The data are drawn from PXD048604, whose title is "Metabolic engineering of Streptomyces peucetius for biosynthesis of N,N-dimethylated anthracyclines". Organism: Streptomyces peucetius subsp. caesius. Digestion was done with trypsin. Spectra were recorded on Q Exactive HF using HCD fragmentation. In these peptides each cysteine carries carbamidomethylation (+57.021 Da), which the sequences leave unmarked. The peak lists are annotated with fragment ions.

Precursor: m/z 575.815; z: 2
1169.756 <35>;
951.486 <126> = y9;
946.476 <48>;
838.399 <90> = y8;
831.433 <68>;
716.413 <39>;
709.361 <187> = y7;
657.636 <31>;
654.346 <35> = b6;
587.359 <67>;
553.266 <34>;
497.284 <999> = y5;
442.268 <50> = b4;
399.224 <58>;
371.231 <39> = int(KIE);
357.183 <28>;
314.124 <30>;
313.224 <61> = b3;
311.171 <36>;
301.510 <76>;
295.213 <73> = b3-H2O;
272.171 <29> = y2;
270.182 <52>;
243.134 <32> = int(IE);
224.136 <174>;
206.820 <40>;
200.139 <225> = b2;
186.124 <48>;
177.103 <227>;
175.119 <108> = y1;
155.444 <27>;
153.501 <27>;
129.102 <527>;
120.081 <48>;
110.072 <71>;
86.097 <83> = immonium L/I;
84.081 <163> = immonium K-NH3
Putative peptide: AKIEPDPGAPR, probability 0.99
Mods: none
Formula: C50H83N15O16
Share of listed intensity explained: 56%
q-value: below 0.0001
Protein match: Sensory transduction protein RegX3 (OGH68_16630, A0ABY6I7Q9)
Location: 202-212
Taxon: Streptomyces peucetius